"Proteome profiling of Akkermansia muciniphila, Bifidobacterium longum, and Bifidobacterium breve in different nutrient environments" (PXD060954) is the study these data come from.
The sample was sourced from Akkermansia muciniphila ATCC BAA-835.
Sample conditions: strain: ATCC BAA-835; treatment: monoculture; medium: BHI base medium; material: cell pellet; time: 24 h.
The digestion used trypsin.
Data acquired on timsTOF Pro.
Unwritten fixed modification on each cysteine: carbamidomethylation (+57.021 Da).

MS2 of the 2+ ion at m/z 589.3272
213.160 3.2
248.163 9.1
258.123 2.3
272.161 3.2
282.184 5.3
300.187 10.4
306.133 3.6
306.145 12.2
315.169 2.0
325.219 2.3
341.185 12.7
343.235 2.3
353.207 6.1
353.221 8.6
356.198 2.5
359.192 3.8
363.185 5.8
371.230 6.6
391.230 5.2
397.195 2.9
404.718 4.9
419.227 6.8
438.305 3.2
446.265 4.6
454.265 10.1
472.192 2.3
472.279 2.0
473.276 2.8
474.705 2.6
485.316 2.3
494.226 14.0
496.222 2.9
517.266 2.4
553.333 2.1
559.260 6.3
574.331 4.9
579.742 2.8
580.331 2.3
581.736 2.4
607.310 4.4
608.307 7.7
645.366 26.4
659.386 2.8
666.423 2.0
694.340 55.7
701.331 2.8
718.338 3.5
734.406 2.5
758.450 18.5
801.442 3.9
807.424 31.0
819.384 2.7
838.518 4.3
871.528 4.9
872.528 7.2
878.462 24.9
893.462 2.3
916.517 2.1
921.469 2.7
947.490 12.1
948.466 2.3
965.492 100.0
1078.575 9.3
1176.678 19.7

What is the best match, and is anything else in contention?
VISALSIMDTK 0.99

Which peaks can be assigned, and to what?
* 363.185 = y3
* 494.226 = y4
* 607.310 = y5
* 694.340 = y6
* 807.424 = y7
* 878.462 = y8
* 965.492 = y9
* 1078.575 = y10
* 213.160 = b2
* 300.187 = b3
* 371.230 = b4
* 947.490 = y9-H2O
* 948.466 = y9-NH3
* 353.221 = b4-H2O
* 553.333 = b6-H2O
* 666.423 = b7-H2O
* 343.235 = a4
* 272.161 = ISA internal
* 359.192 = SALS internal

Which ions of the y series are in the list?
y3, y4, y5, y6, y7, y8, y9 and y10.

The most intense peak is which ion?
The signal at m/z 965.492 is annotated y9: the last 9 residues (SALSIMDTK), charge 1+.